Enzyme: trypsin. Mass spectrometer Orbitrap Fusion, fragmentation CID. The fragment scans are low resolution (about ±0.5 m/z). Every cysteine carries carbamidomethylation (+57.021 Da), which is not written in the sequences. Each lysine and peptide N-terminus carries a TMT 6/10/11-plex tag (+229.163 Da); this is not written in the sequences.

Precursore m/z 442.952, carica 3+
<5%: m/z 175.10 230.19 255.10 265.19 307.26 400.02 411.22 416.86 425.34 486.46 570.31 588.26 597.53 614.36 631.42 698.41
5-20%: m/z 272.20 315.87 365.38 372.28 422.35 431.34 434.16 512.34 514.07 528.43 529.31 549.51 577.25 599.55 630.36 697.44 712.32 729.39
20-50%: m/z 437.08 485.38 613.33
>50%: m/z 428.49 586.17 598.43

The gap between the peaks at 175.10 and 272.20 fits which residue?
Spacing 97.10 -> proline (P), residue mass 97.05.

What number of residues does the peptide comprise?
It contains 10 residues.

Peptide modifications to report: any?
No reportable modification.

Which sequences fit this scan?
1) AALLVTTRPR	almost certain

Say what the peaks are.
y1 175.10
y2 272.20
y4 2+ 265.19
y5 630.36
y5 2+ 315.87
y6 729.39
y6 2+ 365.38
y9 2+ 514.07
b2 372.28
b3 485.38
b4 598.43
b5 697.44
b6 2+ 400.02
b8 2+ 528.43
b9 2+ 577.25
y3-NH3 411.22
y4-NH3 512.34
y5-NH3 613.33
p-H2O 3+ 437.08
b3 13C 486.46
b4 13C 599.55
y5-NH3 13C 614.36
y5 13C 631.42
b5 13C 698.41

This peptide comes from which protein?
NACHT, LRR and PYD domains-containing protein 2 (NLRP2, Q9NX02), residues 330 to 339; it is shared, with other genes numbering 1.

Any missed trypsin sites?
The peptide contains none.

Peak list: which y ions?
y1, y2, y4, y5, y6 and y9.